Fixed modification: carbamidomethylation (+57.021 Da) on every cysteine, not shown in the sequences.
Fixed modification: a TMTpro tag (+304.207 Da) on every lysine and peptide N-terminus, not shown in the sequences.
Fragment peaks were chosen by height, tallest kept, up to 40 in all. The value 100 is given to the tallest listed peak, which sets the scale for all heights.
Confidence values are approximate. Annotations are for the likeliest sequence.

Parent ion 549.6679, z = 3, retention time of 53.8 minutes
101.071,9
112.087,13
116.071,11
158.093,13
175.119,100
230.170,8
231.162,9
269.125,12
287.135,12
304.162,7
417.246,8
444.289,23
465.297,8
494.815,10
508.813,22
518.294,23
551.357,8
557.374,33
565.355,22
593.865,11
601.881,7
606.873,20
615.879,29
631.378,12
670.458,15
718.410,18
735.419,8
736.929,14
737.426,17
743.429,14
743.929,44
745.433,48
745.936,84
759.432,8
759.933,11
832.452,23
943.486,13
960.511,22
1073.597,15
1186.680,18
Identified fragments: {"175.119": "y1", "304.162": "y2", "417.246": "y3", "518.294": "y4", "631.378": "y5", "718.410": "y6", "832.452": "y7", "960.511": "y8", "1073.597": "y9", "1186.680": "y10", "231.162": "b1++", "465.297": "b5++", "508.813": "b6++", "565.355": "b7++", "615.879": "b8++", "158.093": "y1-NH3", "287.135": "y2-NH3", "943.486": "y8-NH3", "557.374": "b2-NH3", "670.458": "b3-NH3", "606.873": "b8-H2O++", "101.071": "Q immonium", "112.087": "R-NH3 immonium"}
Sequence: RLIQNSITIER
Posterior probability: 50%
Close rivals: RLIQNSLTIER (prob. 50%)

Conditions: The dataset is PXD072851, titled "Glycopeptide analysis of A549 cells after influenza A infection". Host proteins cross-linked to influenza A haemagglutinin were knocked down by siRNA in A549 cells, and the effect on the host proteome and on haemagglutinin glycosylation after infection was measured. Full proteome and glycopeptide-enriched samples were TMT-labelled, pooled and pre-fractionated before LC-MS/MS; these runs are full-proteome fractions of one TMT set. Cells lysed in strong lysis buffer, trypsin digestion, TMT labelling, glycopeptide enrichment with phenylboronic acid beads (glyco proteome), off-line pre-fractionation, nano-LC-MS/MS on Orbitrap (Q Exactive Plus / Exploris 480). Conditions of this sample: organism: Homo sapiens; influenza A virus; strain: A549; material: cells; fraction: F14. Proteins were proteolysed with trypsin. Fragment ions were generated by HCD.